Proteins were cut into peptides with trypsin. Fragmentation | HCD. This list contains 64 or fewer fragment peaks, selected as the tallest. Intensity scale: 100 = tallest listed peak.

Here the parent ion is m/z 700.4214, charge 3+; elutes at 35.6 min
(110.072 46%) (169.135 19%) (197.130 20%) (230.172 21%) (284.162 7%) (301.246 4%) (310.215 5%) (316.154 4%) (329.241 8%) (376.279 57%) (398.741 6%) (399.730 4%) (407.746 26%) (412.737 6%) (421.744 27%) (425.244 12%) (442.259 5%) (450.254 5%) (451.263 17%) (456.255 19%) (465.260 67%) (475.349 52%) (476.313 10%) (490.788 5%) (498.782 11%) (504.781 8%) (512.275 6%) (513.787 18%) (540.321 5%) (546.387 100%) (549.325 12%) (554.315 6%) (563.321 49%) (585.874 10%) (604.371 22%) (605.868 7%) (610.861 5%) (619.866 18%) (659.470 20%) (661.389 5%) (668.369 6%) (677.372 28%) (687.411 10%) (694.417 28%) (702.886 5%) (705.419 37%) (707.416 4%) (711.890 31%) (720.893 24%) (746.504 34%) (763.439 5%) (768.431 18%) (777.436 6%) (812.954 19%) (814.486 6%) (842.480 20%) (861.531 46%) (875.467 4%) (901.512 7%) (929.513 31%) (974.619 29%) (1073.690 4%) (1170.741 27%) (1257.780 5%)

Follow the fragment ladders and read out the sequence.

A neutral mass of 2098.242 Da follows from the precursor at m/z 700.4214 with charge 3+.

The y ladder begins at 19.018 (water plus a proton) and is read from the C-terminus:
y1 376.279: +357.261 = K(+229.16)
y2 475.349: +99.070 = V
y3 546.387: +71.038 = A
y4 659.470: +113.083 = L/I
y5 746.504: +87.034 = S
y6 861.531: +115.027 = D
y7 974.619: +113.088 = L/I
y8 1073.690: +99.071 = V
y9 1170.741: +97.051 = P
y10 1257.780: +87.039 = S
From the final y ion to the whole peptide (MH+): 841.47 = residues left unassigned

b series | from N-terminus | start H+ (1.007):
b1 329.241: +328.234 = V with the terminal +229.16
b2 476.313: +147.072 = F
b3 604.371: +128.058 = Q
b4 705.419: +101.048 = T
b5 842.480: +137.061 = H
b6 929.513: +87.033 = S

The peptide (tmt)-VFQTHSPVIDSIAVK(tmt) is the match, with a theoretical mass of 2098.219 Da. These steps cannot tell L from I.

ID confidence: 99%
What each peak is:
- 110.072: immonium H
- 169.135: int PV-CO
- 197.130: int PV
- 230.172: tag ion
- 284.162: int SPV
- 301.246: a1
- 310.215: int PVI
- 316.154: int IDS
- 329.241: b1
- 376.279: y1
- 412.737: b5-H2O 2+
- 421.744: b5 2+
- 425.244: int PVID
- 456.255: b6-H2O 2+
- 465.260: b6 2+
- 475.349: y2
- 476.313: b2
- 504.781: b7-H2O 2+
- 512.275: int PVIDS
- 513.787: b7 2+
- 546.387: y3
- 554.315: b8-H2O 2+
- 563.321: b8 2+
- 585.874: y9 2+
- 604.371: b3
- 610.861: b9-H2O 2+
- 619.866: b9 2+
- 659.470: y4
- 668.369: b10-H2O 2+
- 677.372: b10 2+
- 687.411: b4-H2O
- 694.417: precursor-H2O 3+
- 705.419: b4
- 711.890: b11-H2O 2+
- 720.893: b11 2+
- 746.504: y5
- 768.431: b12-H2O 2+
- 777.436: b12 2+
- 812.954: b13 2+
- 814.486: a5
- 842.480: b5
- 861.531: y6
- 901.512: a6
- 929.513: b6
- 974.619: y7
- 1073.690: y8
- 1170.741: y9
- 1257.780: y10